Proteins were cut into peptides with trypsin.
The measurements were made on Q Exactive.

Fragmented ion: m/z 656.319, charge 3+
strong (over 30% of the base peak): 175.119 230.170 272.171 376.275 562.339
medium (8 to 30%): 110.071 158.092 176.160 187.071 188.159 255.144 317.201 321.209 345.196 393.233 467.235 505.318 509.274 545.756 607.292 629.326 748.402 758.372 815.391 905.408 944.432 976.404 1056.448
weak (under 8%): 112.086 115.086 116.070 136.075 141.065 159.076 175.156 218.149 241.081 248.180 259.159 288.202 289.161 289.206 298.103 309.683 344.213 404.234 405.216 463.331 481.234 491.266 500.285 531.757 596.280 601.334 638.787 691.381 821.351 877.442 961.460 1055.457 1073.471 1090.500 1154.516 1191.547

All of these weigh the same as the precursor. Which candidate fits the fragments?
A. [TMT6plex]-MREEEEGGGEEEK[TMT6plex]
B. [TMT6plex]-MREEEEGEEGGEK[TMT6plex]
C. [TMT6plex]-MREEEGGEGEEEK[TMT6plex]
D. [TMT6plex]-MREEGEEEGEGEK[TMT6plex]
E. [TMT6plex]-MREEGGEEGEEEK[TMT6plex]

[TMT6plex]-MREEGEEEGEGEK[TMT6plex], option D. Matches among the b and y ions: 6 for A, 8 for B, 5 for C, 12 for D and 3 for E.

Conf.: confident
Marked peaks:
- 376.275: y1
- 505.318: y2
- 562.339: y3
- 691.381: y4
- 748.402: y5
- 877.442: y6
- 259.159: b2(2+)
- 961.460: b6
- 481.234: b6(2+)
- 1090.500: b7
- 545.756: b7(2+)
- 638.787: b9(2+)
- 500.285: b2-NH3
- 629.326: b3-NH3
- 758.372: b4-NH3
- 815.391: b5-NH3
- 944.432: b6-NH3
- 1073.471: b7-NH3
- 112.086: immonium R-NH3
- 230.170: whole tag